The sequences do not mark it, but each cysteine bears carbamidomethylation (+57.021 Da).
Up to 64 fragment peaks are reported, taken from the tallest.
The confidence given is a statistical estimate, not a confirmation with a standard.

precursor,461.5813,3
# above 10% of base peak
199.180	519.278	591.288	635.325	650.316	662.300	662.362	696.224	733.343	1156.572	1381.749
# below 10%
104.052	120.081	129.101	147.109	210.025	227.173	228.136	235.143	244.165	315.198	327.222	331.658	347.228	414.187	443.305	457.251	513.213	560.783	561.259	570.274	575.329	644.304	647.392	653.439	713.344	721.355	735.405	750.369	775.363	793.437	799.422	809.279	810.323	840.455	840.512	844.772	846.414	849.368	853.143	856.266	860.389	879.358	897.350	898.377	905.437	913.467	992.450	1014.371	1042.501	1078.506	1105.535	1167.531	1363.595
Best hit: LLNENHSLDSIK
Assignment confidence: secure
Mods: none
Calculated mass: 1381.7201 Da
Matched intensity: 33%
Backbone bonds with an ion: 9 of 11
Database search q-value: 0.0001
Precursor neutral mass: 1381.722 Da
Explained peaks:
147.109 y1
347.228 y3
575.329 y5
662.362 y6
799.422 y7
913.467 y8
1042.501 y9
1156.572 y10
635.325 y11²⁺
227.173 b2
721.355 b6
129.101 y1-H2O
570.274 y10-NH3²⁺
1105.535 b10-H2O
199.180 a2

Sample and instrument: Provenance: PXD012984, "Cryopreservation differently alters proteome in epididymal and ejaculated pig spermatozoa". Species of origin: Sus scrofa domesticus. Sample details: material: spermatozoa. Protein digestion was performed with trypsin. Source instrument: TripleTOF 5600.